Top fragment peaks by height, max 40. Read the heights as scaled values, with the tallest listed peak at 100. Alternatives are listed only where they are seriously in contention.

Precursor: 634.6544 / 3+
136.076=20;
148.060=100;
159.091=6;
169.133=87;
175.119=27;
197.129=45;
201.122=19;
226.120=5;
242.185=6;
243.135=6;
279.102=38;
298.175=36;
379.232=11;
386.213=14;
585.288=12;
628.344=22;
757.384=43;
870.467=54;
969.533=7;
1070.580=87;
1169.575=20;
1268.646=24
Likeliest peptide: KLPQMWQEQVIIEME
Confidence in the match: 90%
Alternatives: none in contention
Mods: none; Calculated monoisotopic mass: 1900.9427 Da; Cleavages seen: 5 of 14; Source protein: ABC transporter, periplasmic binding protein (PP_1726, Q88M48); Residues: 340-354; Residues the ladder does not order: K1-L2, P3-Q9, I11-E13
Fragment ions:
136.076=20 <unknown>;
148.060=100 <y1>;
159.091=6 <imm(W)>;
169.133=87 <unknown>;
175.119=27 <unknown>;
197.129=45 <unknown>;
201.122=19 <unknown>;
226.120=5 <unknown>;
242.185=6 <b2>;
243.135=6 <unknown>;
279.102=38 <y2>;
298.175=36 <unknown>;
379.232=11 <unknown>;
386.213=14 <unknown>;
585.288=12 <b9^2>;
628.344=22 <unknown>;
757.384=43 <unknown>;
870.467=54 <unknown>;
969.533=7 <unknown>;
1070.580=87 <unknown>;
1169.575=20 <b9>;
1268.646=24 <b10>

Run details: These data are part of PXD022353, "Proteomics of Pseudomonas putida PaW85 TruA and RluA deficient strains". Organism(s): Pseudomonas putida KT2440. Recorded for this sample: strain: PaW85 (KT2440 isogenic); material: whole cells; genotype: truA deletion; medium: M9 glucose + casamino acids; time: mid-log phase. Peptides were produced with trypsin as the protease. Measured on LTQ Orbitrap XL.